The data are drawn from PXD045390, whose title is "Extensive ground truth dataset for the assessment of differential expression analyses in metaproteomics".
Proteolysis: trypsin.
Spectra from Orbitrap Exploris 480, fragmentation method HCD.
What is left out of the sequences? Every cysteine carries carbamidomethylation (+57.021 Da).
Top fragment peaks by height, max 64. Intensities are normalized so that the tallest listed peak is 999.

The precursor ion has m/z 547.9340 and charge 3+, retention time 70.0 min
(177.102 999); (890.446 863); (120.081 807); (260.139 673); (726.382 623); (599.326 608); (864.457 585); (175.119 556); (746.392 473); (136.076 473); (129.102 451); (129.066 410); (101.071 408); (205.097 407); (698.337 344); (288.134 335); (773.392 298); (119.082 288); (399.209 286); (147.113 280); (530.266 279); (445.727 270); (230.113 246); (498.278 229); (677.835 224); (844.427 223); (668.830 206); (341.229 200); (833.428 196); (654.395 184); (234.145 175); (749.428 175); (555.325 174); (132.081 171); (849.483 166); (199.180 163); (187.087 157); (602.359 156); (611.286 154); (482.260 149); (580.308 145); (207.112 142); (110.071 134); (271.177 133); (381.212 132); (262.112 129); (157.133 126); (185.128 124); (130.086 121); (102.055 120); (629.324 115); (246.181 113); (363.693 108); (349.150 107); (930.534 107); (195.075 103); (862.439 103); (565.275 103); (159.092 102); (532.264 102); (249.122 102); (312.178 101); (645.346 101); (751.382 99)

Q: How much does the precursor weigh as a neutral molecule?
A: Neutral mass = 3 × (m/z − 1.00728) = 1640.780 Da.

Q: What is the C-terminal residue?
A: It is lysine (K).

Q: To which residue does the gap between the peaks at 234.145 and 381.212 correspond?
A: Here the gap is 147.067, a match for phenylalanine (F) with its residue mass of 147.068.

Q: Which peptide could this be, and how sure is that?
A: TWEQDKQPFTFSK
Estimated confidence: 99%
Other candidates: nothing close

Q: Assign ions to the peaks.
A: 147.113 -> y1 | 234.145 -> y2 | 381.212 -> y3 | 482.260 -> y4 | 629.324 -> y5 | 726.382 -> y6 | 363.693 -> y6 2+ | 677.835 -> y11 2+ | 288.134 -> b2 | 129.102 -> y1-H2O | 130.086 -> y1-NH3 | 668.830 -> y11-H2O 2+ | 260.139 -> a2 | 101.071 -> immonium Q | 102.055 -> immonium E | 120.081 -> immonium F | 159.092 -> immonium W

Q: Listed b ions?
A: b2.

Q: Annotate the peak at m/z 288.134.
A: The m/z 288.134 peak is b2, meaning the first 2 residues (TW), charge 1+.

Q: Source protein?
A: Chemotaxis related CheX protein (cheX1, Q1MLH3, Rhizobium johnstonii), residues 60 to 72 (not unique: other genes encoding it, 2).

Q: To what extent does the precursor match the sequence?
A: The calculated m/z equals 547.9351; accordingly, the error equals -2.0 ppm.